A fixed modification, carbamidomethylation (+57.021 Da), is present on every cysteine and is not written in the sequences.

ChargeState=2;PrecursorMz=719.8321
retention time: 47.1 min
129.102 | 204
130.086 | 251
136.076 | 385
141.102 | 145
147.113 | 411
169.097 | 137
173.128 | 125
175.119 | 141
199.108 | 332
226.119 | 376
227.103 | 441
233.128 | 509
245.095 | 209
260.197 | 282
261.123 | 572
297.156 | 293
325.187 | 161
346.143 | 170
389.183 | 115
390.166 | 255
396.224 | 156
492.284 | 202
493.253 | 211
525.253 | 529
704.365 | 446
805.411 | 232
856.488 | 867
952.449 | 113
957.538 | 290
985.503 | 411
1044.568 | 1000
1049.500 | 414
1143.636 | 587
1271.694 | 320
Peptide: YPEPM(ox)TPDTMIK
Est. probability: 99%
Calculated monoisotopic mass: 1437.6520 Da | Precursor mass error: -1.6 ppm | Share of listed intensity explained: 58% | Bond coverage: 8 of 11 | Protein match: Laforin (EPM2A, O95278) | Observed mass: 1437.650 Da | Order taken from the database: Y1-P2, P7-D8, T9-M10
Fragment annotation:
  261.123 b2
  525.253 y9++
  233.128 a2
  704.365 y6
  227.103 int PE
  1049.500 y9
  147.113 y1
  985.503 y9-CH4SO
  136.076 Imm-Y
  199.108 int TP
  260.197 y2
  390.166 b3
  130.086 y1-NH3
  805.411 y7
  493.253 y9-CH4SO++
  245.095 int PM(ox)
  129.102 y1-H2O
  492.284 y4
  346.143 int PM(ox)T
  952.449 y8

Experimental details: Sampled organism(s): Homo sapiens. Recorded for this sample: clinical group: histologically normal; time: adult; material: retina; extract: basic reversed-phase peptide fractionation; method: basic reversed-phase fractionation, LTQ Orbitrap Elite; fraction: 05. Peptides were produced with trypsin as the protease. How were the ions fragmented? By HCD.